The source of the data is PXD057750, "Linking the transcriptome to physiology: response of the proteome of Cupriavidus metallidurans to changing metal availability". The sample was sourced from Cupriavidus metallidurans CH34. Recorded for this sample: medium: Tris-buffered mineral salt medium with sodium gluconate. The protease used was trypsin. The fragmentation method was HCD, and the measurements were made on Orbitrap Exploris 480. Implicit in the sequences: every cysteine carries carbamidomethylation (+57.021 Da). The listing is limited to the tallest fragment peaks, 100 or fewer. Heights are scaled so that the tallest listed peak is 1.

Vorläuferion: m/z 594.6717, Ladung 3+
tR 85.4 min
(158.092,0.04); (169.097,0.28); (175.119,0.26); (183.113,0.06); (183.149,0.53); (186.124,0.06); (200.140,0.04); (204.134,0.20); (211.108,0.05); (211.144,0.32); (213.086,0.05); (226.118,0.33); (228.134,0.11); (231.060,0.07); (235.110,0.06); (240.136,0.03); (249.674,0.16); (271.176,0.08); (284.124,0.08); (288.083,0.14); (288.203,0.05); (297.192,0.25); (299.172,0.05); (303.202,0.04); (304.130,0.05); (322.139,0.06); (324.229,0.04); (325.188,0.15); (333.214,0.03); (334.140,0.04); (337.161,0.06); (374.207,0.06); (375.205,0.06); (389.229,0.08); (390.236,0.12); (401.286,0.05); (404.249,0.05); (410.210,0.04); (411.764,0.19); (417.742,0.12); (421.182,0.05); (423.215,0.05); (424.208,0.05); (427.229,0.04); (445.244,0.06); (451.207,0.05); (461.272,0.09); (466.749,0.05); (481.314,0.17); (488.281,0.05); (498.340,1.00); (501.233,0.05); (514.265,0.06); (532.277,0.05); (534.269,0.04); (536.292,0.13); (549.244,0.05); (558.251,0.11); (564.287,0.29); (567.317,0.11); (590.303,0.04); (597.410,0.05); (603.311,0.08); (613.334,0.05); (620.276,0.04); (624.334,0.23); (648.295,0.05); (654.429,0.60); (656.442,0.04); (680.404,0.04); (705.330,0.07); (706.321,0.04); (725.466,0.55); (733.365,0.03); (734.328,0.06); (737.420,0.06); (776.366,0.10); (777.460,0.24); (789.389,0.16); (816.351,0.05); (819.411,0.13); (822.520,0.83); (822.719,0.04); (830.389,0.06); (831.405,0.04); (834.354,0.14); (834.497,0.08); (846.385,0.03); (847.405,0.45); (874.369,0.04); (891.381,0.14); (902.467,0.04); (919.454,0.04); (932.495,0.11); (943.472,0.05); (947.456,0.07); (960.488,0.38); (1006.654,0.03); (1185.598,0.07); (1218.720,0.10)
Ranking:
#1 LNAQHPDALPAGVPIIR, probability 99%
Calculated mass: 1780.9948 Da; Precursor mass error: -0.9 ppm; Intensity explained: 65%; Bond coverage: 14 of 16; Protein match: 2-ketoacid reductase (ycdW, Q1LS72); Observed mass: 1780.993 Da; Stretches of unproven order: L1-N2, P6-D7
Ion assignments: y1 at 175.119, y2 at 288.203, y3 at 401.286, y4 at 498.340, y4^2 at 249.674, y5 at 597.410, y6 at 654.429, y7 at 725.466, y8 at 822.520, y8^2 at 411.764, y12 at 1218.720, b2 at 228.134, b3 at 299.172, b4 at 427.229, b5 at 564.287, b7 at 776.366, b8 at 847.405, b8^2 at 424.208, b9 at 960.488, b12 at 1185.598, y1-NH3 at 158.092, y4-NH3 at 481.314, b2-NH3 at 211.108, b9-NH3 at 943.472, a2 at 200.140, a3 at 271.176, a5 at 536.292, a8 at 819.411, a9 at 932.495, internal PA at 169.097, internal LP-CO at 183.149, internal LP at 211.144, internal PD at 213.086, internal PAG at 226.118, internal PDA at 284.124, internal PII at 324.229, internal PAGV at 325.188, internal AQH at 337.161, internal HPDA at 421.182, internal NAQH at 451.207
Further peaks fit a co-eluting peptide: DDGLWDIEAR, 2+, precursor 595.28. Ions: b2 at 231.060, b3 at 288.083, y4 at 488.281, y5 at 603.311, y6 at 789.389, y7 at 902.467